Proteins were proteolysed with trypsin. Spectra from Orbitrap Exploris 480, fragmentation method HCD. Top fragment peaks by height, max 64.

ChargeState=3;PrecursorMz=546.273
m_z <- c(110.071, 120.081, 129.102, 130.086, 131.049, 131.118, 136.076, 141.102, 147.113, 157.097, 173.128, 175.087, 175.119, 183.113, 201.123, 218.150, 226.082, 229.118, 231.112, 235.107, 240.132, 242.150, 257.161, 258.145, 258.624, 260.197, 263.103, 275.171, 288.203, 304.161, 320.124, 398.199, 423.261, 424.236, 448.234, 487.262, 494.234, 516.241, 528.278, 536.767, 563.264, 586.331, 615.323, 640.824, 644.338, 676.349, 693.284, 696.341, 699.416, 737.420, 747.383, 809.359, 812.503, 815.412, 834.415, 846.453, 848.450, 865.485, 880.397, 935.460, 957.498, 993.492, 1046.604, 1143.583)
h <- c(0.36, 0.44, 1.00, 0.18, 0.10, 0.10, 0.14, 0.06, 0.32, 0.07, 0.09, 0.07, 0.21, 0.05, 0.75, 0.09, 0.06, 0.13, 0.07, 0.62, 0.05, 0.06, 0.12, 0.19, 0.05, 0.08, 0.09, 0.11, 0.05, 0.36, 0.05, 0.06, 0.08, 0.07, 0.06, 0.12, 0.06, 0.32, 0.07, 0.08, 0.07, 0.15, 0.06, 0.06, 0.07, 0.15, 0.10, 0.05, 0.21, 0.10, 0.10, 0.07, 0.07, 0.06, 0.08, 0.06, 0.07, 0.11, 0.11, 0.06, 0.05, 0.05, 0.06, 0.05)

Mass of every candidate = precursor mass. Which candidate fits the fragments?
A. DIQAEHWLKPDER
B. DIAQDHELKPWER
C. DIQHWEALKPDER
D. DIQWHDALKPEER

C, DIQHWEALKPDER.

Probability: 0.99
Assignments: 110.071 Imm-H | 175.119 y(1) | 201.123 a(2) | 229.118 b(2) | 258.624 y(4)++ | 304.161 y(2) | 494.234 b(4) | 516.241 y(4) | 640.824 y(10)++ | 644.338 y(5) | 696.341 y(11)-NH3++ | 809.359 b(6) | 880.397 b(7) | 957.498 y(8) | 993.492 b(8) | 1143.583 y(9)
Another precursor seems to contribute: LQM(ox)EAPHIIVGTPGR [z=3] - 242.150 b(2) | 487.262 y(5) | 586.331 y(6) | 699.416 y(7) | 812.503 y(8) | 1046.604 y(10)